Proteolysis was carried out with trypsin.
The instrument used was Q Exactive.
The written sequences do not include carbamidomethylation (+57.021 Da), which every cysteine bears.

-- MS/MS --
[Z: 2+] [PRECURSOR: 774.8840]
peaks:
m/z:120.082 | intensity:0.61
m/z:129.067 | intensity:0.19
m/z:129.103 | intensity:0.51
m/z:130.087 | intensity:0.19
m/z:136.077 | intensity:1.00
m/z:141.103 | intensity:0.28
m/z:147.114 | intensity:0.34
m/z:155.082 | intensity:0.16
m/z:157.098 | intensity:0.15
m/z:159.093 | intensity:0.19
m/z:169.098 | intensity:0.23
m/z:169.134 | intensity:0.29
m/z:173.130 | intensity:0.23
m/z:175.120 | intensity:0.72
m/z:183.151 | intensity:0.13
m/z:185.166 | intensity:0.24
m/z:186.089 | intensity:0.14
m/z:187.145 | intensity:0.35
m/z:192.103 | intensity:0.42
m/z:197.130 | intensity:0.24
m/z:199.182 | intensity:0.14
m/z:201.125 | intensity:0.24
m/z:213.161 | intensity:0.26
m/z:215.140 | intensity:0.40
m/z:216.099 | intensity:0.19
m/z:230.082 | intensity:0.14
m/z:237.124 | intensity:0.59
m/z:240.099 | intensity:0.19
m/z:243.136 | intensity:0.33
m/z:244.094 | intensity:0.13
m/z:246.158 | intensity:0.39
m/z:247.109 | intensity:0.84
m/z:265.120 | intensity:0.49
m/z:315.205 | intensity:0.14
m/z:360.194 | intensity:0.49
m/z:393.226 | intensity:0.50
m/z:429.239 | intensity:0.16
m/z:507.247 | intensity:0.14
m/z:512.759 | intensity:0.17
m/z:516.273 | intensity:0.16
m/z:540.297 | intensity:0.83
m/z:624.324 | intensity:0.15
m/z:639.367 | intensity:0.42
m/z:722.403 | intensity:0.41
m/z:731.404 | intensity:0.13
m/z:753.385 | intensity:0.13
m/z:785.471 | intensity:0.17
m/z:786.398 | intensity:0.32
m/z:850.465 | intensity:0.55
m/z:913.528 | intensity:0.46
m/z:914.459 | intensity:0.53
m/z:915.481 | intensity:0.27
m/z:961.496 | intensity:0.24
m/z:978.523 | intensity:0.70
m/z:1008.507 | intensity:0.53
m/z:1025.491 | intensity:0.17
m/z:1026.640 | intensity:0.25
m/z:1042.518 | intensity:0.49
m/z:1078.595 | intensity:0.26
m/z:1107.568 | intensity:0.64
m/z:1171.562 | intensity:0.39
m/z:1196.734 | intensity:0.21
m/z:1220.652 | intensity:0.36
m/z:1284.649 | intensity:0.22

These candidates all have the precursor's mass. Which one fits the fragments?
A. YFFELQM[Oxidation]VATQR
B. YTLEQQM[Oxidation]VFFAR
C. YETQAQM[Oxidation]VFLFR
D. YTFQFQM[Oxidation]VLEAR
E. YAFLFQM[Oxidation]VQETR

Candidate B, YTLEQQM[Oxidation]VFFAR. b and y ions matched in the spectrum: 1 for A, 12 for B, 1 for C, 4 for D and 1 for E.

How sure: 0.99
Interpreted peaks:
- imm. F, 120.082
- imm. Y, 136.077
- y1, 175.120
- int TL-CO, 187.145
- int TL-H2O, 197.130
- int TL, 215.140
- a2, 237.124
- int LE, 243.136
- y2, 246.158
- b2-H2O, 247.109
- b2, 265.120
- b3-H2O, 360.194
- y3, 393.226
- b4, 507.247
- y4, 540.297
- y5, 639.367
- y6-CH4SO, 722.403
- y6, 786.398
- y7-CH4SO, 850.465
- y7, 914.459
- y8-CH4SO, 978.523
- y8-NH3, 1025.491
- y8, 1042.518
- y9-CH4SO, 1107.568
- y9, 1171.562
- y10-CH4SO, 1220.652
- y10, 1284.649